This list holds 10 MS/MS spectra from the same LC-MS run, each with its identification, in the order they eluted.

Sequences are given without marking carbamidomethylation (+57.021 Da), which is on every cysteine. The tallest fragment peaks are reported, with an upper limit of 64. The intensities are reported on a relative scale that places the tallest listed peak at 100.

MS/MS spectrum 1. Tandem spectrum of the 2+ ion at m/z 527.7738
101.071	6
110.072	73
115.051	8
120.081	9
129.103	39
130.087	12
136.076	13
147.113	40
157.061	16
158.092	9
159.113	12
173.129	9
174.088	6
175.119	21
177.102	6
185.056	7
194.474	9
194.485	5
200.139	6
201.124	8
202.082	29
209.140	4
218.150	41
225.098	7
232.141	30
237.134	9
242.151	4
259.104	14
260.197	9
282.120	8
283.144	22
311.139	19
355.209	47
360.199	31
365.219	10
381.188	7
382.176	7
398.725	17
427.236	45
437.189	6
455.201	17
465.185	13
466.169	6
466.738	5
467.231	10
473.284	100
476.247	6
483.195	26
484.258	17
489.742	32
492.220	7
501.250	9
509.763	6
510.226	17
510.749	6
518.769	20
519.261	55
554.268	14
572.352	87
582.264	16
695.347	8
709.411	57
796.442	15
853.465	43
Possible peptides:
* SNGSHVLQGR (confidence 0.99)
Bonds covered: 9 of 9
Protein: Zinc-alpha-2-glycoprotein (AZGP1, P25311)
Residues: 111-120
Order not fixed by the main ion series: none
Marked peaks: 473.28 is y4, 572.35 is y5, 110.07 is Imm-H, 709.41 is y6, 519.26 is precursor-NH3^2, 355.21 is y6^2, 427.24 is y8^2, 853.47 is y8, 360.20 is y3, 232.14 is y2, 202.08 is b2, 483.20 is b5, 175.12 is y1, 518.77 is precursor-H2O^2, 484.26 is y9^2, 398.73 is y7^2, 455.20 is a5, 582.26 is b6, 796.44 is y7, 259.10 is b3, 554.27 is a6, 465.19 is b5-H2O, 158.09 is y1-NH3, 237.13 is internal HV, 695.35 is b7, 282.12 is internal GSH, 185.06 is b2-NH3, 381.19 is internal GSHV, 225.10 is internal SH, 466.17 is b5-NH3, 174.09 is a2, 101.07 is Imm-Q, 242.15 is internal LQ, 209.14 is internal HV-CO

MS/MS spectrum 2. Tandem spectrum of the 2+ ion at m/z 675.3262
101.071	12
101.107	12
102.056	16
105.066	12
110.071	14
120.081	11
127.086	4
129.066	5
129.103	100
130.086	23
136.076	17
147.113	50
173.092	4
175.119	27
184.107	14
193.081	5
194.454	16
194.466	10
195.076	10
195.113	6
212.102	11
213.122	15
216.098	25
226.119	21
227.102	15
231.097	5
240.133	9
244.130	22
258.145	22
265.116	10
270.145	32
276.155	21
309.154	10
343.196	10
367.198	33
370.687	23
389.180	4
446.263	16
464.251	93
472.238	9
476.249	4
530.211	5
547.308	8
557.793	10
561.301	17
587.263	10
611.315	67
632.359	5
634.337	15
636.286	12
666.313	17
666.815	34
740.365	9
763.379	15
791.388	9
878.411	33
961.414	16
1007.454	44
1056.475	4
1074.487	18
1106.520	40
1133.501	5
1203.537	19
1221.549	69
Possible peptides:
* KDVEDESTGLEK (confidence 0.99)
Bonds covered: 11 of 11
Protein: Serpin B5 (SERPINB5, P36952)
Residues: 234-245
Order not fixed by the main ion series: none
Marked peaks: 129.10 is y1-H2O, 1221.55 is y11, 147.11 is y1, 1007.45 is y9, 1106.52 is y10, 666.82 is precursor-NH3^2, 878.41 is y8, 130.09 is y1-NH3, 258.15 is y2-H2O, 244.13 is b2, 276.16 is y2, 226.12 is b2-H2O, 1203.54 is b11, 1074.49 is b10, 666.31 is precursor-H2O^2, 961.41 is b9, 446.26 is y4, 102.06 is Imm-E, 763.38 is y7, 227.10 is b2-NH3, 634.34 is y6, 101.11 is a1, 587.26 is b5, 343.20 is b3, 472.24 is b4, 547.31 is y5, 1056.48 is b10-H2O

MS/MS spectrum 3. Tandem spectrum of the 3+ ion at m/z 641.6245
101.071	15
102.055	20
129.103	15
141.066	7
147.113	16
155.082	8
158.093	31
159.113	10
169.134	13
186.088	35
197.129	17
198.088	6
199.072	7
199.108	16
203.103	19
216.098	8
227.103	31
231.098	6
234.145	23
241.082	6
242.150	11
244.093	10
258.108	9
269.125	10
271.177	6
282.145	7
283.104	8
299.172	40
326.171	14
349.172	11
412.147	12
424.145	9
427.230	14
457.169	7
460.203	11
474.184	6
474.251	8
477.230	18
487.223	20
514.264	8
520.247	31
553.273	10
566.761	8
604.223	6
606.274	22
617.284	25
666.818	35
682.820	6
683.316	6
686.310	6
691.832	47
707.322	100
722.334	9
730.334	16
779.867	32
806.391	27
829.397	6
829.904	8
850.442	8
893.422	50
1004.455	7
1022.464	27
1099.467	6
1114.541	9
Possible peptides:
* NALQSGN(+0.98)SQESVTEQDSK (confidence 0.95)
Bonds covered: 14 of 17
Order not fixed by the main ion series: N1-A2, G6-N7, S8-Q9
Marked peaks: 707.32 is y6, 893.42 is y8, 299.17 is b3, 186.09 is b2, 158.09 is a2, 806.39 is y7, 1022.46 is y9, 234.15 is y2, 606.27 is y5, 102.06 is Imm-E, 203.10 is internal TE-CO, 477.23 is y4, 147.11 is y1, 129.10 is y1-H2O, 101.07 is Imm-Q, 427.23 is b4, 460.20 is y4-NH3, 242.15 is internal LQ, 349.17 is y3, 244.09 is internal QD, 553.27 is b6-H2O, 258.11 is internal QE, 216.10 is internal QS, 566.76 is y10-H2O^2, 514.26 is b5, 1004.46 is y9-H2O, 282.15 is b3-NH3, 198.09 is internal QS-H2O, 474.18 is internal TEQD, 271.18 is a3, 686.31 is b7, 1099.47 is b11-H2O, 231.10 is internal TE

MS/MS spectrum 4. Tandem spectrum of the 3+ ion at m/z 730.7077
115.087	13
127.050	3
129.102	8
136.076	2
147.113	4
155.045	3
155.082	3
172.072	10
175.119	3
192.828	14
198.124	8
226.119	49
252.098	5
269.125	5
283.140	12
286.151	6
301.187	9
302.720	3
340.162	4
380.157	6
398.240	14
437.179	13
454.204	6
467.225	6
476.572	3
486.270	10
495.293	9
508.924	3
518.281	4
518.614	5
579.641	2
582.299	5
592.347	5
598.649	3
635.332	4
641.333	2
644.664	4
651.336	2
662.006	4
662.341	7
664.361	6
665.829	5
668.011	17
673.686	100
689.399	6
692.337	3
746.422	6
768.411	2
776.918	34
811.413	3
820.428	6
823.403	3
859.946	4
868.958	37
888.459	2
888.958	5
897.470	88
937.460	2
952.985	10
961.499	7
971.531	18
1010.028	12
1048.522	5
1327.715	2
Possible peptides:
* GNPQGPSPQGGNKPQGPPPPPGK (confidence 0.99)
Bonds covered: 15 of 22
Protein: Basic salivary proline-rich protein 1 (PRB1, P04280)
Residues: 34-56
Order not fixed by the main ion series: G1-N2, P8-Q9, G10-K13, P14-Q15, P21-G22
Marked peaks: 673.69 is y21^3, 897.47 is y19^2, 226.12 is internal PQ, 868.96 is y18^2, 776.92 is y16^2, 971.53 is y10, 398.24 is y4, 437.18 is b5-NH3, 283.14 is internal PQG, 1010.03 is y21^2, 952.99 is y20-NH3^2, 172.07 is b2, 486.27 is y10^2, 495.29 is y5, 301.19 is y3, 198.12 is internal PQ-CO, 129.10 is y1-H2O, 961.50 is y20^2, 746.42 is y8, 820.43 is y17^2, 380.16 is b4-NH3, 664.36 is y14^2, 454.20 is b5, 689.40 is y7, 467.23 is internal PQGPS, 252.10 is b3-NH3, 269.13 is b3, 888.96 is y19-NH3^2, 592.35 is y6, 582.30 is internal PQGGNK, 859.95 is y18-H2O^2, 147.11 is y1, 340.16 is internal NPQ, 155.05 is b2-NH3, 155.08 is internal GP, 641.33 is y20^3, 1327.72 is y14, 888.46 is y19-H2O^2

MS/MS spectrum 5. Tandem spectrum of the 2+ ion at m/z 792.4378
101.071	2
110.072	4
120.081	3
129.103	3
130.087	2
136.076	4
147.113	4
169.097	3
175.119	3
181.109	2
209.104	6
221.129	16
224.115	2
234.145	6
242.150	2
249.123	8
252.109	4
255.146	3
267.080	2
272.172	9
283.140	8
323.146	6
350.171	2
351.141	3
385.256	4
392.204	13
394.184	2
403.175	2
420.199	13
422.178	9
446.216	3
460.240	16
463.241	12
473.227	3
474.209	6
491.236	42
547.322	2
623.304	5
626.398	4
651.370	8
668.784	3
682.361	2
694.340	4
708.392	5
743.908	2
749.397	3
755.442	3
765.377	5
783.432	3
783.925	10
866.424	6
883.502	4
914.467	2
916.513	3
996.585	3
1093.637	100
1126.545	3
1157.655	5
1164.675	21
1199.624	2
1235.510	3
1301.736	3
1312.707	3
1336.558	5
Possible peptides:
* PANHAPLQEAAVIPR (confidence 0.99)
Bonds covered: 12 of 14
Protein: Junction plakoglobin (JUP, P14923)
Residues: 512-526
Order not fixed by the main ion series: A10-V12
Marked peaks: 1093.64 is y10, 491.24 is b5, 1164.68 is y11, 420.20 is b4, 392.20 is a4, 463.24 is a5, 783.93 is precursor-NH3^2, 272.17 is y2, 283.14 is b3, 651.37 is y12^2, 474.21 is b5-NH3, 323.15 is internal ANH, 209.10 is internal HA, 708.39 is y13^2, 252.11 is internal NH, 110.07 is Imm-H, 385.26 is y3, 626.40 is y6, 883.50 is y8, 169.10 is b2, 473.23 is b5-H2O, 755.44 is y7, 1301.74 is y12, 175.12 is y1, 783.43 is precursor-H2O^2, 996.59 is y9, 1312.71 is b13, 255.15 is a3, 1199.62 is b12, 743.91 is y14^2, 224.12 is internal NH-CO, 403.18 is b4-NH3, 181.11 is internal HA-CO, 101.07 is Imm-Q, 547.32 is y10^2, 394.18 is internal ANHA, 242.15 is internal LQ

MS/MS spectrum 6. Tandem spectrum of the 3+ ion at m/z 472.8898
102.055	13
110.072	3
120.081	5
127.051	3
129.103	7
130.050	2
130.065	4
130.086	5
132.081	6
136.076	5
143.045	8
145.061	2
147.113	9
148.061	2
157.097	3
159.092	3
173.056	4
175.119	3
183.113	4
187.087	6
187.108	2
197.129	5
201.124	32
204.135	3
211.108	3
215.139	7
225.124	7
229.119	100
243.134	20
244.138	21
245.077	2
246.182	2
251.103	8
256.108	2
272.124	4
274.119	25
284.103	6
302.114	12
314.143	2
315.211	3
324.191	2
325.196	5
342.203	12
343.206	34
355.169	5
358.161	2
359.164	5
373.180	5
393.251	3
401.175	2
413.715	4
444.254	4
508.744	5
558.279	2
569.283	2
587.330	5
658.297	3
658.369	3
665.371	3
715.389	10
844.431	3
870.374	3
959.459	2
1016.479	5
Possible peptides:
* DWVGDEGAGHFVK (confidence 0.99)
Bonds covered: 10 of 12
Protein: 6-phosphogluconate dehydrogenase, decarboxylating (PGD, P52209)
Residues: 172-184
Order not fixed by the main ion series: D1-W2, G9-H10
Marked peaks: 274.12 is a2, 102.06 is Imm-E, 302.11 is b2, 715.39 is y7, 147.11 is y1, 129.10 is y1-H2O, 284.10 is b2-H2O, 508.74 is y10^2, 130.09 is y1-NH3, 1016.48 is y10, 197.13 is y3^2, 120.08 is Imm-F, 587.33 is y5, 413.72 is y8-H2O^2, 272.12 is internal VGD, 110.07 is Imm-H, 844.43 is y8, 658.37 is y6, 393.25 is y3, 159.09 is Imm-W, 558.28 is y11^2, 246.18 is y2, 959.46 is y9

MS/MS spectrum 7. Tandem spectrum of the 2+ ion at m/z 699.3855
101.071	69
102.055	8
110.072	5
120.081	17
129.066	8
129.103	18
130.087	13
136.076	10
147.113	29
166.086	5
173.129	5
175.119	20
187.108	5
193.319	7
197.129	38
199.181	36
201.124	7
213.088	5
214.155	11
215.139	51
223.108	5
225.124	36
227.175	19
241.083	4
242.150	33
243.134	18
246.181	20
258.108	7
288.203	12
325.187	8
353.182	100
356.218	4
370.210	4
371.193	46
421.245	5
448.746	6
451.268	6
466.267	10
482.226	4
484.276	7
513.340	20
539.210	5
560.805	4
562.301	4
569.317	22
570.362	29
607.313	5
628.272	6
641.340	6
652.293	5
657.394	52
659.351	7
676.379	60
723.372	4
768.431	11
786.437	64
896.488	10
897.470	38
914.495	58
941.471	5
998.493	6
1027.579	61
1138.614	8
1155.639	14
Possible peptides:
* Q(+0.98)LQLQESGPGLVK (confidence 0.99)
Bonds covered: 9 of 12
Protein: Immunoglobulin heavy variable 4-39 (IGHV4-39, P01824)
Residues: 27-39
Order not fixed by the main ion series: Q1-L2, P9-L11
Marked peaks: 353.18 is b3-H2O, 101.07 is Imm-Q, 786.44 is y8, 1027.58 is y10, 914.50 is y9, 657.39 is y7, 215.14 is a2, 371.19 is b3, 897.47 is y9-NH3, 225.12 is b2-H2O, 242.15 is internal LQ, 570.36 is y6, 147.11 is y1, 569.32 is y11-H2O^2, 246.18 is y2, 513.34 is y5, 243.13 is b2, 129.10 is y1-H2O, 1155.64 is y11, 130.09 is y1-NH3, 768.43 is y8-H2O, 214.16 is internal LQ-CO, 466.27 is b4-H2O, 896.49 is y9-H2O, 1138.61 is y11-NH3, 102.06 is a1, 325.19 is internal GPGL, 258.11 is internal QE, 484.28 is b4, 448.75 is y9-H2O^2, 370.21 is internal QLQ, 723.37 is b6-H2O

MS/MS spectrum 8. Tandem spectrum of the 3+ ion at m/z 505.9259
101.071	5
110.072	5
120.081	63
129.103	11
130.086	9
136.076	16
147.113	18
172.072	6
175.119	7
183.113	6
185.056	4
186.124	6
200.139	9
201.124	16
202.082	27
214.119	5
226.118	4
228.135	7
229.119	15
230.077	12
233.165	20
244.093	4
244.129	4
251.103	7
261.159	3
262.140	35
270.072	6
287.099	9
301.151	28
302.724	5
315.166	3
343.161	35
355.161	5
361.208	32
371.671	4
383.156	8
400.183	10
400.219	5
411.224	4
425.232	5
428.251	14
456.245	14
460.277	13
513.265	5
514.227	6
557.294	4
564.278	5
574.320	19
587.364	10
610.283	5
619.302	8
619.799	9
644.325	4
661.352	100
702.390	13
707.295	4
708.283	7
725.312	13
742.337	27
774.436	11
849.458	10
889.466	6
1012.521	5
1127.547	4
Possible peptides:
* LDNLGNDLSNVVDK (confidence 0.99)
Bonds covered: 12 of 13
Protein: BPI fold-containing family A member 2 (BPIFA2, Q96DR5)
Residues: 22-35
Order not fixed by the main ion series: L1-D2
Marked peaks: 661.35 is y6, 343.16 is b3, 262.14 is y2, 361.21 is y3, 301.15 is internal SNV, 742.34 is b7, 202.08 is internal SN, 574.32 is y5, 147.11 is y1, 201.12 is a2, 229.12 is b2, 428.25 is a4, 456.25 is b4, 725.31 is b7-NH3, 460.28 is y4, 230.08 is internal DN, 129.10 is y1-H2O, 774.44 is y7, 400.18 is internal DNLG, 200.14 is internal NL-CO, 287.10 is internal GND, 130.09 is y1-NH3, 228.14 is internal NL, 889.47 is y8, 172.07 is internal GN, 186.12 is internal NV-CO, 513.27 is b5, 610.28 is b6-NH3, 400.22 is internal SNVV, 214.12 is internal NV, 244.13 is y2-H2O, 557.29 is y5-NH3, 644.33 is y12^2, 315.17 is a3

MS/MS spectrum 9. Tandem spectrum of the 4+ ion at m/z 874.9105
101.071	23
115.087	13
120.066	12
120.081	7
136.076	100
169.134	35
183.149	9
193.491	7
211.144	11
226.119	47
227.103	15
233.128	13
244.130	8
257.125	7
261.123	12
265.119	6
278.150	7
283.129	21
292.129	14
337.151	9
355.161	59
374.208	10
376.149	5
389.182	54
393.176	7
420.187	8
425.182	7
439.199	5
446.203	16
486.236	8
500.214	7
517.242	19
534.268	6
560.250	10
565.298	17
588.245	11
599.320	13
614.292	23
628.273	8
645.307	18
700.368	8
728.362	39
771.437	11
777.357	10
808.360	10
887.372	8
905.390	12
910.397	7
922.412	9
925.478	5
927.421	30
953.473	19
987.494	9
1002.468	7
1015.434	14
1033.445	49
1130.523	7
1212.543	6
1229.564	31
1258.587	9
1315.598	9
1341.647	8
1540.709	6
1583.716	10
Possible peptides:
* FGYGYGPYQPVPEQPLYPQPYQPQYQQYT (confidence 0.90)
Bonds covered: 11 of 28
Protein: Statherin (STATH, P02808)
Residues: 33-61
Order not fixed by the main ion series: F1-G4, G6-Y8, P10-V11, P12-Q14, P15-Y17, P18-Q19, P20-Q22, P23-Q27
Marked peaks: 136.08 is Imm-Y, 355.16 is internal PEQ, 389.18 is internal PYQ, 1033.45 is b9, 728.36 is internal PEQPLY, 1229.56 is b11, 927.42 is y7, 614.29 is internal PQPYQ, 101.07 is Imm-Q, 283.13 is y2, 517.24 is internal QPYQ, 565.30 is internal PEQPL, 446.20 is internal GPYQ, 1015.43 is b9-H2O, 599.32 is internal PLYPQ, 120.07 is y1, 905.39 is b8, 588.25 is b5, 777.36 is internal PYQPQY, 560.25 is a5, 374.21 is internal PLY, 808.36 is internal PQYQQY, 1583.72 is b14, 1315.60 is y10, 337.15 is internal PEQ-H2O, 486.24 is internal PYQP, 887.37 is b8-H2O, 420.19 is internal QYQ, 425.18 is b4, 120.08 is Imm-F, 393.18 is y3-H2O, 910.40 is y7-NH3, 1540.71 is y12, 265.12 is y2-H2O, 1212.54 is b11-NH3

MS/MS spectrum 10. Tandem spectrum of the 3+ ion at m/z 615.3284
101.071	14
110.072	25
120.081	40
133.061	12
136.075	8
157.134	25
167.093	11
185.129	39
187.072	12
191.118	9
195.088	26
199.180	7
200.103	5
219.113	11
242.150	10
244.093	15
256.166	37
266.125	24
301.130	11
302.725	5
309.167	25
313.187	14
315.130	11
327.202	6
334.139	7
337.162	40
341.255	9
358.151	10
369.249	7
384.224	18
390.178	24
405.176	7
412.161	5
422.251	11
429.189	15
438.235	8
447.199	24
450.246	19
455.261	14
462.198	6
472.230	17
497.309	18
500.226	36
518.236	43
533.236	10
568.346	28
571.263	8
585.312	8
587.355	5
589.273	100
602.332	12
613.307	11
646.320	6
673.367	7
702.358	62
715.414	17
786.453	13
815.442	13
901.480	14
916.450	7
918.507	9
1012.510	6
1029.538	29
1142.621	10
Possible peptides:
* IAALQAFADQLIAAGHYA (confidence 0.99)
Bonds covered: 14 of 17
Protein: Spectrin alpha chain, non-erythrocytic 1 (SPTAN1, Q13813)
Residues: 1501-1518
Order not fixed by the main ion series: I1-A2, H16-A18
Marked peaks: 589.27 is y6, 702.36 is y7, 518.24 is y5, 120.08 is Imm-F, 337.16 is internal AAGH, 185.13 is b2, 256.17 is b3, 1029.54 is b10, 568.35 is b6, 195.09 is internal GH, 157.13 is a2, 110.07 is Imm-H, 390.18 is y3, 266.13 is internal AGH, 447.20 is y4, 384.22 is internal AALQ, 497.31 is b5, 715.41 is b7, 244.09 is internal DQ, 429.19 is y4-H2O, 101.07 is Imm-Q, 901.48 is b9, 313.19 is internal ALQ, 786.45 is b8, 815.44 is y8, 187.07 is internal AD, 219.11 is internal AF, 167.09 is internal GH-CO, 315.13 is internal ADQ, 301.13 is internal HY, 1142.62 is b11, 358.15 is internal GHY, 242.15 is internal LQ, 341.26 is a4, 191.12 is internal AF-CO, 136.08 is Imm-Y, 369.25 is b4, 334.14 is internal FAD, 405.18 is internal AFAD, 462.20 is internal FADQ, 1012.51 is b10-NH3, 200.10 is internal QA

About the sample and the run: The sample derives from Homo sapiens. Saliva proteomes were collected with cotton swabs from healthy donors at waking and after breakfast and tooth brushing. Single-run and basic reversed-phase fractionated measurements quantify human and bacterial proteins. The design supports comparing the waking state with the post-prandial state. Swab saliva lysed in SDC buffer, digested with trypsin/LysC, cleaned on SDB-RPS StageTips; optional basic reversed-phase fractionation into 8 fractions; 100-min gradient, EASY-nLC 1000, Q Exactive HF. Experimental condition: material: saliva; clinical group: healthy; fraction: 2. Fragment ions were generated by HCD.